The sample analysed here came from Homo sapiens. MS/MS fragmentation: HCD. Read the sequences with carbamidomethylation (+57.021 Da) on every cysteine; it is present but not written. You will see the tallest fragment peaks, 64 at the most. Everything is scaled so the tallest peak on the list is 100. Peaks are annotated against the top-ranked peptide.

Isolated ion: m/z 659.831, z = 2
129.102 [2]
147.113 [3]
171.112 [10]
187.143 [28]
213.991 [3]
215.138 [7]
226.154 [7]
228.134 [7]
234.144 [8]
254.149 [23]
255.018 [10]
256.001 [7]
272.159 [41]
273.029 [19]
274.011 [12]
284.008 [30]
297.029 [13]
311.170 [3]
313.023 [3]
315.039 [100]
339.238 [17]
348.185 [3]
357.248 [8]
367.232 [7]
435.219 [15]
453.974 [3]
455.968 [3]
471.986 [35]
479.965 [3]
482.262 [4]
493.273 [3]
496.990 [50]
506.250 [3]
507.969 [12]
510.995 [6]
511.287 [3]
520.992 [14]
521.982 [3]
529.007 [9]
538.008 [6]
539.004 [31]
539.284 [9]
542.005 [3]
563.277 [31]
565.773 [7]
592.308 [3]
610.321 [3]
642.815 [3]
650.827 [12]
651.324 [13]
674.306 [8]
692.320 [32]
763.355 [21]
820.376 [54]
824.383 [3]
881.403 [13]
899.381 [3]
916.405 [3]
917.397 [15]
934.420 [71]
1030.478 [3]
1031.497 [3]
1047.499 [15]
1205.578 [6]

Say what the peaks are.
* 129.102 = y1-H2O
* 147.113 = y1
* 171.112 = b2
* 187.143 = int. TL-CO
* 215.138 = int. TL
* 228.134 = int. LN
* 234.144 = y2
* 254.149 = b3-H2O
* 272.159 = b3
* 348.185 = y3
* 367.232 = b4-H2O
* 435.219 = y4
* 482.262 = b5-NH3
* 506.250 = y5
* 539.284 = b6-NH3
* 563.277 = y6
* 565.773 = y12-H2O^2
* 610.321 = b7-NH3
* 650.827 = prec-H2O^2
* 651.324 = prec-NH3^2
* 674.306 = y7-H2O
* 692.320 = y7
* 763.355 = y8
* 820.376 = y9
* 916.405 = y10-H2O
* 917.397 = y10-NH3
* 934.420 = y10
* 1030.478 = y11-NH3
* 1047.499 = y11
* 1205.578 = y13

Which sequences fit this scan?
LGTLNGAEGASNSK (high)

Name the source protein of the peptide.
RUN domain-containing protein 3A (RUNDC3A, Q59EK9), residues 347 to 360.

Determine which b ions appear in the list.
b2 and b3.

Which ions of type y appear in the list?
y1, y2, y3, y4, y5, y6, y7, y8, y9, y10, y11 and y13.